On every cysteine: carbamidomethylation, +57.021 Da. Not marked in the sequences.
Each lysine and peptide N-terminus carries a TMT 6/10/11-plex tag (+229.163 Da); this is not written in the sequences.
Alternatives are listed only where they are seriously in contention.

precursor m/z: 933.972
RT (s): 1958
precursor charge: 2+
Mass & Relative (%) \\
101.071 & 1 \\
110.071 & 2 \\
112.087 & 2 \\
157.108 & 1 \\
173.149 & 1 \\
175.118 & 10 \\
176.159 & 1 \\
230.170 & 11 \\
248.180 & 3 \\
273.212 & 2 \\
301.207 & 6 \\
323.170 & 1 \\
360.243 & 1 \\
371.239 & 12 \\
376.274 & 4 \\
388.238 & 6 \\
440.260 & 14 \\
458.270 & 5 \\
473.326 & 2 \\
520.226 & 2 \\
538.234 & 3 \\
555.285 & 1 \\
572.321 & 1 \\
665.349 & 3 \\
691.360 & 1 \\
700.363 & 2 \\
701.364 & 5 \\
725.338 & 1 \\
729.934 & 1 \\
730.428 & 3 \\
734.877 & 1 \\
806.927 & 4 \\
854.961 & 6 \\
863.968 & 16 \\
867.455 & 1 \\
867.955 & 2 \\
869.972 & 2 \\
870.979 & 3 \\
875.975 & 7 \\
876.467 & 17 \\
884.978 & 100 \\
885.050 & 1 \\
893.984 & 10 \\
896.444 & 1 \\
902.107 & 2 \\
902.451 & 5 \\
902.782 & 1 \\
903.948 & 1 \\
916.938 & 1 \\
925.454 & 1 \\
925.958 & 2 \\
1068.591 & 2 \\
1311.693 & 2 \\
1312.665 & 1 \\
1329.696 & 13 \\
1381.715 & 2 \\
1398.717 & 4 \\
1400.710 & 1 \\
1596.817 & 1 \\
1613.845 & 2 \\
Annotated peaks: {"imm. R-NH3": 112.09, "y1-H2O": 157.11, "y1": 175.12, "intact tag": 230.17, "a1": 273.21, "b1": 301.21, "a2": 360.24, "y3": 371.24, "b2": 388.24, "y4-H3PO4": 440.26, "y4-H2O": 520.23, "y4": 538.23, "y5-H3PO4": 555.29, "b4": 572.32, "b10 2+": 665.35, "y12-H3PO4 2+": 691.36, "b5": 701.36, "y13-H3PO4 2+": 734.88, "prec-H3PO4 2+": 884.98, "prec-NH3 2+": 925.45, "prec-NH3 2+ isotope": 925.96, "y9-H3PO4": 1068.59, "b10-H2O": 1311.69, "b10-NH3": 1312.67, "b10": 1329.70, "y12-H3PO4": 1381.72, "b11-H3PO4": 1398.72}
Possible identities: {"ASPSEPFRIDS(+79.97)PVR": 0.99}
Mods: phosphorylation on S11
Explained intensity: 65%
Backbone bonds with an ion: 7 of 13
Source protein: Protein scribble homolog (scrib, Q4H4B6)
Position in protein: 1289-1302
Protein's organism: Danio rerio
Precursor neutral mass: 1865.929 Da
Order not fixed by the main ion series: P3-S4, P6-D10, P12-V13

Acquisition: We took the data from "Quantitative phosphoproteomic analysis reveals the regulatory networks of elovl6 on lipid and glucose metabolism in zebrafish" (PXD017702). Species of origin: Danio rerio. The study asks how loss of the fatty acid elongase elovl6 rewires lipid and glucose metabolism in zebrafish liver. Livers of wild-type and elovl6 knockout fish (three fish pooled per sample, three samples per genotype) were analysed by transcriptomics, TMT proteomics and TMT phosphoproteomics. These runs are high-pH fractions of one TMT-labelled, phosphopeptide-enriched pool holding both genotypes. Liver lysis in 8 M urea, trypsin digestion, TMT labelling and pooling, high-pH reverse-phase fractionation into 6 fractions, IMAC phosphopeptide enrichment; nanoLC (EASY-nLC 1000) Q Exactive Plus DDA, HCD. Sample details: material: liver; extract: IMAC phosphopeptide enrichment; tmt mix: wild type and elovl6 knockout livers. Digestion protease: trypsin. Mass spectrometer: Q Exactive Plus. Fragmentation method: HCD.